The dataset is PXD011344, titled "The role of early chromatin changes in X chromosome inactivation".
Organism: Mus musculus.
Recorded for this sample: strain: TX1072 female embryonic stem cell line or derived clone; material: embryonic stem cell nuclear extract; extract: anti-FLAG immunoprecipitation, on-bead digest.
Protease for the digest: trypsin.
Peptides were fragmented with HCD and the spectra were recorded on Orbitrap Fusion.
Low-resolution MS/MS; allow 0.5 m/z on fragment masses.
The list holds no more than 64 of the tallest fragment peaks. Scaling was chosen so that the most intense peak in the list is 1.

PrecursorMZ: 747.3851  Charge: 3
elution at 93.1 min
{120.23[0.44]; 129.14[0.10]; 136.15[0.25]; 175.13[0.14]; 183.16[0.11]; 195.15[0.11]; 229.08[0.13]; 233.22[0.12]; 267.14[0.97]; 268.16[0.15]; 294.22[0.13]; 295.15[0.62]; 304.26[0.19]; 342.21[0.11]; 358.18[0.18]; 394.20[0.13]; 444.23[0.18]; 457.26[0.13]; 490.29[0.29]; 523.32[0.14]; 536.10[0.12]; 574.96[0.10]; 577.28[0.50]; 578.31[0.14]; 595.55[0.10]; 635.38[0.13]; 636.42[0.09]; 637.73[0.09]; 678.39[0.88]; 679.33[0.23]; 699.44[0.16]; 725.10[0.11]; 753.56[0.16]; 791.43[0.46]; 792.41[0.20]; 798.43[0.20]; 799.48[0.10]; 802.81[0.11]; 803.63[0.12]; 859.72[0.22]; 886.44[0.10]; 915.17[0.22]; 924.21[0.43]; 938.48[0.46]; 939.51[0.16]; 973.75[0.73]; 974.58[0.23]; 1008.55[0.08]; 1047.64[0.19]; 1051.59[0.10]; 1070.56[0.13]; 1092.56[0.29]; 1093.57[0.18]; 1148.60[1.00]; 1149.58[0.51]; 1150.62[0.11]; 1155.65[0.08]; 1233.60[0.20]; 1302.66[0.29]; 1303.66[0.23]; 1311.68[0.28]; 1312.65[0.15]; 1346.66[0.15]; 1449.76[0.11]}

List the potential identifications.
#1 FFVEIVGHYPLFLTSGEER | confident

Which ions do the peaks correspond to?
120.23 imm. F; 136.15 imm. Y; 175.13 y1; 267.14 a2; 295.15 b2; 304.26 y2; 394.20 b3; 490.29 y4; 523.32 b4; 574.96 y10^2+; 577.28 y5; 578.31 y5 13C; 595.55 b10^2+; 678.39 y6; 679.33 y6 13C; 725.10 y12^2+; 753.56 y13^2+; 791.43 y7; 802.81 y14^2+; 859.72 y15^2+; 915.17 y16-H2O^2+; 924.21 y16^2+; 938.48 y8; 939.51 y8 13C; 973.75 y17^2+; 1051.59 y9; 1092.56 b9; 1093.57 b9 13C; 1148.60 y10; 1149.58 y10 13C; 1302.66 b11; 1303.66 b11 13C; 1311.68 y11; 1312.65 y11 13C; 1449.76 b12

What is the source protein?
DENN domain-containing protein 2A (Dennd2a, Q8C4S8), residues 899 to 917.